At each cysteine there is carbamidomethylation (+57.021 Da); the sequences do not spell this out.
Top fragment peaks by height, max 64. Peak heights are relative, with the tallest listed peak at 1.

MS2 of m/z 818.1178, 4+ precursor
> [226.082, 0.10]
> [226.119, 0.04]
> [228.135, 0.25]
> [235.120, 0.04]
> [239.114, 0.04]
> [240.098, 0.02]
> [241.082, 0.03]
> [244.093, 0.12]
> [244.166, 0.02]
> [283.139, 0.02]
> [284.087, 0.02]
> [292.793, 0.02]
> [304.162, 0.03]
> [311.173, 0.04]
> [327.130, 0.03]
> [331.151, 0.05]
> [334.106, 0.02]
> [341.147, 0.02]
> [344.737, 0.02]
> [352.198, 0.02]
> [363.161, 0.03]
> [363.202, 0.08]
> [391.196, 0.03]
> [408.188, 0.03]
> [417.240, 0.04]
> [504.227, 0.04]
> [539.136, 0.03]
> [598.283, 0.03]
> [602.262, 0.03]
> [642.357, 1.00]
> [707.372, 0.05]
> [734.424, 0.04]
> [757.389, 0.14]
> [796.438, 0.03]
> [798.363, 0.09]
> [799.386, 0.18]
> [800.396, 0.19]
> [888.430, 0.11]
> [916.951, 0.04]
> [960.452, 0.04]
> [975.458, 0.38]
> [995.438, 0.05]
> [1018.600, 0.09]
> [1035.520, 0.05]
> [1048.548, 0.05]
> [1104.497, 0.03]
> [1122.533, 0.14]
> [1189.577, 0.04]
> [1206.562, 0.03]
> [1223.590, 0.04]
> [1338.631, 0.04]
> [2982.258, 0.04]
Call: AGVYPEKDQAENEDGAQENTFSMDPQLER as its M+1 isotope, probability 80%; else other, probability 20%
Labelled peaks:
642.357  y5
975.458  y8
228.135  b3
1122.533  y9
757.389  y6
244.093  internal-DQ
888.430  y7
363.202  a4
1223.590  y10
417.240  y3
226.119  internal-PQ
1104.497  y9-18
1206.562  y10-17
391.196  b4
598.283  internal-PEKDQ
304.162  y2
334.106  internal-SMD
341.147  internal-DPQ

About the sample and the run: The analysed material came from Homo sapiens. Recorded for this sample: material: colon mucosa biopsy; clinical group: rheumatoid arthritis, gastrointestinal healthy; method: label-free LC-MS/MS, Q Exactive Plus, positive DDA. Proteolysis was carried out with trypsin. Ions fragmented via HCD.